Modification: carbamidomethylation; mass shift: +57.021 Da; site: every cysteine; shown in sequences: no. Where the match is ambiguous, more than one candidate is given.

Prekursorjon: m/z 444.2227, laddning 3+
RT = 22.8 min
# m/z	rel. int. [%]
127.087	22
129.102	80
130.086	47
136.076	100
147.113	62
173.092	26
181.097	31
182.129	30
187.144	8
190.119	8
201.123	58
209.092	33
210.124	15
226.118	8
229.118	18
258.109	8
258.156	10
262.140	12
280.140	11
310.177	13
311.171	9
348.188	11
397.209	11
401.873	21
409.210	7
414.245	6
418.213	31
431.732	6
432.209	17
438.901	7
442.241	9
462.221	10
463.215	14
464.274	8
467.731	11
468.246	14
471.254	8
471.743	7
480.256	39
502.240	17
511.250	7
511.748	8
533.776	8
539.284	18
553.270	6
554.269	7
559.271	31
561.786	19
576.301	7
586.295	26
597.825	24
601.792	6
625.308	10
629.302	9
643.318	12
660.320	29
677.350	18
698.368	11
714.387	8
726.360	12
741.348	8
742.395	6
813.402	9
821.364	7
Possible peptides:
* [Glu->pyro-Glu]-EPYPRTHASYK | fair
Neutral mass: 1329.646 Da
Fragment annotation:
| m/z | ion |
|---|---|
| 129.102 | y1-H2O |
| 130.086 | y1-NH3 |
| 136.076 | imm(Y) |
| 147.113 | y1 |
| 181.097 | a2 |
| 209.092 | b2 |
| 258.156 | int(RT) |
| 310.177 | y2 |
| 397.209 | y3 |
| 431.732 | y7++ |
| 432.209 | b7++ |
| 467.731 | b8++ |
| 468.246 | y4 |
| 471.254 | y8-H2O++ |
| 471.743 | y8-NH3++ |
| 480.256 | y8++ |
| 502.240 | b9-H2O++ |
| 511.250 | b9++ |
| 511.748 | b9++ isotope |
| 553.270 | y9-NH3++ |
| 561.786 | y9++ |
| 625.308 | b5 |
| 698.368 | a6 |
| 726.360 | b6 |

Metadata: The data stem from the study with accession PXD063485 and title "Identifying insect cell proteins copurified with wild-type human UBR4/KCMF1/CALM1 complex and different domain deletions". Sample origin: Trichoplusia ni. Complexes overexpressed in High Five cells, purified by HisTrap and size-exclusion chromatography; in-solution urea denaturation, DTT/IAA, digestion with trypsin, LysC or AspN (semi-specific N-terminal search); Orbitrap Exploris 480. Sample conditions: strain: High Five cells; material: purified recombinant human UBR4/KCMF1/CALM1 complex with copurified insect proteins; extract: HisTrap affinity and size-exclusion purification. Peptides were generated by digestion with trypsin. For these measurements the instrument was Orbitrap Exploris 480 and fragmentation was done by HCD.